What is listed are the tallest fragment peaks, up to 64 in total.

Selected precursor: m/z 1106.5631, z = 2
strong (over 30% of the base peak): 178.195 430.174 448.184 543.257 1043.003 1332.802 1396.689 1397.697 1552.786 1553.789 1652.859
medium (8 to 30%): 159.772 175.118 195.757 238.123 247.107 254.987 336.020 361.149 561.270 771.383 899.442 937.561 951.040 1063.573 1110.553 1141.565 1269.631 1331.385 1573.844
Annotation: y1+ at 175.118 | b2+ at 247.107 | b3+ at 361.149 | b4-H2O+ at 430.174 | b4+ at 448.184 | b5-H2O+ at 543.257 | b5+ at 561.270 | y6+ at 771.383 | y7+ at 899.442 | y11+ at 1396.689 | y13+ at 1552.786 | y13+ M+1 at 1553.789
Matches:
1) (fo)-FANSLVGVQQQLQAFNTYR (prob. 90%)
Elemental formula: C99H150N28O30; Calculated mass: 2211.1073 Da; Error: +2.0 ppm; Bond coverage: 9 of 18; Protein: Spectrin beta chain, non-erythrocytic 1 (SPTBN1, Q01082); Position in protein: 330-348; Protein's organism: Homo sapiens; Neutral mass: 2211.112 Da; Stretches of unproven order: F1-A2, G7-V8, Q9-L12, A14-Y18

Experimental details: The sample analysed here came from Homo sapiens. Sample conditions: strain: HEK-293T; material: cells; genotype: Flag-CDK4 overexpression; treatment: anti-Flag immunoprecipitation; time: 48 h after transfection; extract: Flag M2-agarose pull-down, SDS-PAGE. Digestion was done with trypsin. Run on Orbitrap Fusion Lumos, fragmented with HCD.